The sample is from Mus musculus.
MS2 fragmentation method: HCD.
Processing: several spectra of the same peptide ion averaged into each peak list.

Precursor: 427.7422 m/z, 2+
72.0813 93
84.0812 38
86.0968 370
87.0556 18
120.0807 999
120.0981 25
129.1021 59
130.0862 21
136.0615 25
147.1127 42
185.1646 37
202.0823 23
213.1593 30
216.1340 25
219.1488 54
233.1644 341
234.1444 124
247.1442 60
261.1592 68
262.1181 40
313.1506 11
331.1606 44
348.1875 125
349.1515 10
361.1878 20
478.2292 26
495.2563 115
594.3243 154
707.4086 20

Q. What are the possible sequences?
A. {"FLVFNSK": "highly likely", "FIVFNSK": "less likely"}

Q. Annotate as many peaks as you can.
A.
72.0813 imm(V)
84.0812 imm(K-NH3)
86.0968 imm(L/I)
87.0556 imm(N)
120.0807 imm(F)
129.1021 y1-H2O
130.0862 y1-NH3
147.1127 y1
185.1646 internal-LV-CO
202.0823 internal-NS
213.1593 internal-LV
216.1340 y2-H2O
219.1488 internal-VF-CO
233.1644 a2
234.1444 y2
247.1442 internal-VF
261.1592 b2
262.1181 internal-FN
331.1606 y3-NH3
348.1875 y3
349.1515 internal-FNS
361.1878 internal-VFN
478.2292 y4-NH3
495.2563 y4
594.3243 y5
707.4086 y6

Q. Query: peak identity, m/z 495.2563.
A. Ion: y4. m/z: 495.2563. Corresponds to the last 4 residues (FNSK), charge 1+.